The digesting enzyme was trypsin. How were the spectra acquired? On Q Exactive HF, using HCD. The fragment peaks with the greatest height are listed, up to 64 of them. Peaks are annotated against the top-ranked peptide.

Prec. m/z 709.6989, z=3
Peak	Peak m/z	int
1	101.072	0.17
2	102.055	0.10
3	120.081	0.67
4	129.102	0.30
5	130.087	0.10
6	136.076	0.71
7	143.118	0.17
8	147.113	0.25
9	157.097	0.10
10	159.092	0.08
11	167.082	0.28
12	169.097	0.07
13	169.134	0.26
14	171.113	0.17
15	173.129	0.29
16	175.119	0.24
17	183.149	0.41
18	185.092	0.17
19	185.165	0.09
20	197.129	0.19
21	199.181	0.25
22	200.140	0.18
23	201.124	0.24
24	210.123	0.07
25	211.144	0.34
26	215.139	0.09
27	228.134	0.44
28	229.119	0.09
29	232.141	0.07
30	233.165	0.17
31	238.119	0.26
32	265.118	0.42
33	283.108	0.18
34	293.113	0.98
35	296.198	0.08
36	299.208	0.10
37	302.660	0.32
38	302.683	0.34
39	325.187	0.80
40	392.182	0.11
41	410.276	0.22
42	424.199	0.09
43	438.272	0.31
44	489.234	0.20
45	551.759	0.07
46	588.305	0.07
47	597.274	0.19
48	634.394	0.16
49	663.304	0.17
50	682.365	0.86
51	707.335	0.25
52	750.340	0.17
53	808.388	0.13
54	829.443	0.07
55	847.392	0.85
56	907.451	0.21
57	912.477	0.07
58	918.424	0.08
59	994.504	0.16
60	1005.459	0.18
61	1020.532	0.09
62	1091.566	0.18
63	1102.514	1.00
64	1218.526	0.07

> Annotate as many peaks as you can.
102.055 imm(E) | 136.076 imm(Y) | 175.119 y1 | 232.141 y2 | 238.119 y4++ | 265.118 a2 | 293.113 b2 | 296.198 internal-VPV | 325.187 internal-PLN | 392.182 b3 | 424.199 y8++ | 438.272 internal-PLNI | 489.234 b4 | 551.759 y11++ | 588.305 b5 | 634.394 internal-PVPLNI | 663.304 y6 | 750.340 y7 | 847.392 y8 | 912.477 b8 | 918.424 y9 | 1005.459 y10 | 1102.514 y11

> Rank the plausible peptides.
YEVPVPLNIPSAPSSTNEGR - 0.99

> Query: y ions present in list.
y1, y2, y4, y6, y7, y8, y9, y10 and y11.